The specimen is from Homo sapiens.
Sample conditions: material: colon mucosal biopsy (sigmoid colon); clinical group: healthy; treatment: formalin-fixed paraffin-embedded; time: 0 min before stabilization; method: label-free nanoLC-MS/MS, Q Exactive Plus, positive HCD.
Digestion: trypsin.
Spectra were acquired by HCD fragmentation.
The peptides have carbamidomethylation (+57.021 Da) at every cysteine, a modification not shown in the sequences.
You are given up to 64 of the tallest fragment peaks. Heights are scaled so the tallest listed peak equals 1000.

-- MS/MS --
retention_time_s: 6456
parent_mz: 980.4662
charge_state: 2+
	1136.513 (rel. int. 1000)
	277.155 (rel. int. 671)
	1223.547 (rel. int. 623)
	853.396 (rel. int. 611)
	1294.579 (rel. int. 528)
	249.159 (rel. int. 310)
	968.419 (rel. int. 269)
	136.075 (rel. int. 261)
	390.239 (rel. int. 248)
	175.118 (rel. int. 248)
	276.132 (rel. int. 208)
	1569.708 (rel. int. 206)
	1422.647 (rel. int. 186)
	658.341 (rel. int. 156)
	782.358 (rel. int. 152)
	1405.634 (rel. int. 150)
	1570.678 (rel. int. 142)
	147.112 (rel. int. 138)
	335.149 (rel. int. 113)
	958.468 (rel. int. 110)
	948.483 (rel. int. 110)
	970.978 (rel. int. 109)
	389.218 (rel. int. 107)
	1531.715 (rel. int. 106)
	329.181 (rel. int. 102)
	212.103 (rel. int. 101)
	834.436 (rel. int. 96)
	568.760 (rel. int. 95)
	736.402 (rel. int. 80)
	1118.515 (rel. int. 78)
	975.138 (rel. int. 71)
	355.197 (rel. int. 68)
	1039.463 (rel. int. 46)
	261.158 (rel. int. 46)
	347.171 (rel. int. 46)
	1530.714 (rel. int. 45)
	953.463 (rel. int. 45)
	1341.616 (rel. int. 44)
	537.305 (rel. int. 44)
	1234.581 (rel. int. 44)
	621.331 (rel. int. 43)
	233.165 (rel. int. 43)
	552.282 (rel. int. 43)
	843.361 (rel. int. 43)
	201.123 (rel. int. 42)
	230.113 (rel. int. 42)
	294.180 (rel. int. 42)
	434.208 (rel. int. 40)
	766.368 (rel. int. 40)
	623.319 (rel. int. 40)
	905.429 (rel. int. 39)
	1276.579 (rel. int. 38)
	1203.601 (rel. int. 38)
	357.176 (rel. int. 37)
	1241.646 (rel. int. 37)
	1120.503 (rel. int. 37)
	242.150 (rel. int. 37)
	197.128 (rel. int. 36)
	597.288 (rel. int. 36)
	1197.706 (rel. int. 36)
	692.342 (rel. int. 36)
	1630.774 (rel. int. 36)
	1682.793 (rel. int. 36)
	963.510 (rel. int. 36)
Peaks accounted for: y1 at 175.118, y2 at 335.149, y4 at 597.288, y6 at 782.358, y7 at 853.396, y8 at 968.419, y9 at 1039.463, y10 at 1136.513, y10++ at 568.760, y11 at 1223.547, y12 at 1294.579, y13 at 1422.647, y14 at 1569.708, y15 at 1682.793, b2 at 277.155, b3 at 390.239, b4 at 537.305, b6 at 736.402, y10-H2O at 1118.515, y12-H2O at 1276.579, a2 at 249.159, p-H2O++ at 970.978, IF-CO internal at 233.165, IF internal at 261.158, FQ internal at 276.132, FQA internal at 347.171, IFQ internal at 389.218, YIFQ internal at 552.282, immonium Y at 136.075
Plausible peptides:
#1 LYIFQASPADAGQYVCR isolated at M+1	probable
Modified residues: only the fixed ones; Formula: C88H131N23O26S; Monoisotopic mass: 1957.9356 Da; Explained intensity: 74%; Protein: Basement membrane-specific heparan sulfate proteoglycan core protein (HSPG2, P98160); Position in protein: 2296-2312; Protein's organism: Homo sapiens; Neutral mass: 1958.918 Da (M+1 peak); Residues the ladder does not order: L1-Y2, G12-Q13, Y14-V15